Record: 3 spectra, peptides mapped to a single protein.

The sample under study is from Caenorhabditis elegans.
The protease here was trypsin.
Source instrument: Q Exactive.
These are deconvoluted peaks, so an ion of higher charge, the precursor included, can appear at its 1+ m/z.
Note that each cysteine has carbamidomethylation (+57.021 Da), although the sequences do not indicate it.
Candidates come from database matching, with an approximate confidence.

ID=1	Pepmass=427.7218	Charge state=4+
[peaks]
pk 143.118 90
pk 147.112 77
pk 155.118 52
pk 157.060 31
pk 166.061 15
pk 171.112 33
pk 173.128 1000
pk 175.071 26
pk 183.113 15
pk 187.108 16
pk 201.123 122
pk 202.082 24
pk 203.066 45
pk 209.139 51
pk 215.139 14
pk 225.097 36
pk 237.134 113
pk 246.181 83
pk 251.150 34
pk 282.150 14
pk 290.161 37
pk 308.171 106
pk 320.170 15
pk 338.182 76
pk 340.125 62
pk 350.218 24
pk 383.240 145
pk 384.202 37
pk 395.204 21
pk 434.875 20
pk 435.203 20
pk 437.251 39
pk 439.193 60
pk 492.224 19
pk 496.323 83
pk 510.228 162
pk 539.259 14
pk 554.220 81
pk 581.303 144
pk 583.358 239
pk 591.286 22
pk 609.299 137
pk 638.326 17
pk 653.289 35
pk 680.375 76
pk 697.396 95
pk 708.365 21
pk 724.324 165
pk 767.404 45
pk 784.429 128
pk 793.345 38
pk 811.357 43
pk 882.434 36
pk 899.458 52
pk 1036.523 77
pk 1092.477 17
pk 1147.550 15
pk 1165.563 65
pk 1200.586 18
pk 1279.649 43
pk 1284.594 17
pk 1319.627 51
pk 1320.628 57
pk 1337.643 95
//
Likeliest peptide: TVAVHSDVDSNSLHVK (0.99)
Peak assignments:
ion	m/z
y1	147.11
y2	246.18
y3	383.24
y4	496.32
y5	583.36
y6	697.40
y7	784.43
y8	899.46
y11	1200.59
y12	1337.64
b2	201.12
y6-NH3	680.38
y7-NH3	767.40
y7-NH3^2	384.20
y8-NH3	882.43
y12-H2O	1319.63
y12-NH3	1320.63
b2-H2O	183.11
a2	173.13
internal-VA-CO	143.12
internal-VA	171.11
internal-SD-CO	175.07
internal-SN	202.08
internal-SD	203.07
internal-VH-CO	209.14
internal-HS	225.10
internal-VH	237.13
internal-LH	251.15
internal-AVH	308.17
internal-SLH-H2O	320.17
internal-SLH	338.18
internal-HSD	340.13
internal-LHV	350.22
internal-AVHS	395.20
internal-SLHV	437.25
internal-VHSD	439.19

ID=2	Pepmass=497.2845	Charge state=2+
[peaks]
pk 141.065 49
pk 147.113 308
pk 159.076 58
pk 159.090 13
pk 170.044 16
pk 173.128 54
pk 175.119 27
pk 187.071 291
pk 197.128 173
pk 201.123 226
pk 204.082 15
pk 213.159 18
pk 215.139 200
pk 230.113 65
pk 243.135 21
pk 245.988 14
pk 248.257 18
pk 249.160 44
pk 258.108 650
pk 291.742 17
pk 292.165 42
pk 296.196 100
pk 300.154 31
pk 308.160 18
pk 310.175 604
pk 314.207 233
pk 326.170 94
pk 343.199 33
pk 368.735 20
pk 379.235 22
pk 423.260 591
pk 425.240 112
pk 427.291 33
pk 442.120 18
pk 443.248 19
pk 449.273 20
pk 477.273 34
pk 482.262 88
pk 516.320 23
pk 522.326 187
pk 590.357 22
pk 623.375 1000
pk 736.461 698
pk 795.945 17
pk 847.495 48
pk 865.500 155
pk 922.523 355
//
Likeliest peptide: AGEITVLYK (0.99)
Peak assignments:
ion	m/z
y1	147.11
y2	310.18
y3	423.26
y4	522.33
y5	623.38
y6	736.46
y6^2	368.74
y7	865.50
y8	922.52
b3	258.11
y2-H2O	292.17
y7-H2O	847.50
a3	230.11
internal-GE-CO	159.08
internal-TV-CO	173.13
internal-GE	187.07
internal-IT-H2O	197.13
internal-TV	201.12
internal-VL	213.16
internal-IT	215.14
internal-EI	243.14
internal-ITV-H2O	296.20
internal-GEI	300.15
internal-ITV	314.21
internal-ITVL	427.29
internal-EITV	443.25
internal-TVLY	477.27

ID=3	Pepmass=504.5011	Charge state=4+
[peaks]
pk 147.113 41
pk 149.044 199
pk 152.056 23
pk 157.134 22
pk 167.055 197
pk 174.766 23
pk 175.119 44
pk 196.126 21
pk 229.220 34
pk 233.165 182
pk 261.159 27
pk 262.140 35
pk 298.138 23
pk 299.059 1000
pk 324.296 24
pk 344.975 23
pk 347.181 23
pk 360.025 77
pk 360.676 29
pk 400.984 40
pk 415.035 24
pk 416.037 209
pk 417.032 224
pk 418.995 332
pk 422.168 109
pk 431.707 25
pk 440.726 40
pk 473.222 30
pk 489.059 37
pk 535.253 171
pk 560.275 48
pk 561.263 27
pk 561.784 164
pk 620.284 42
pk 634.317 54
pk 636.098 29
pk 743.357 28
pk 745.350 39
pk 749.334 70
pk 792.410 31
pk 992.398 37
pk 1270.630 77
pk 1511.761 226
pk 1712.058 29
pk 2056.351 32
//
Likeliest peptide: FIDNPRHIEMQVLCDK (0.99)
Peak assignments:
ion	m/z
y1	147.11
y2	262.14
y3	422.17
y4	535.25
y5	634.32
b2	261.16
b7^2	440.73
b9^2	561.78
y6-NH3	745.35
a2	233.17

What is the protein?
Propionyl-CoA carboxylase alpha chain, mitochondrial (pcca-1, Q19842).

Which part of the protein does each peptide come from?
TVAVHSDVDSNSLHVK (75-90), FIDNPRHIEMQVLCDK (249-264), AGEITVLYK (618-626).

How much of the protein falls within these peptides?
41 of 724 residues, which is 6%.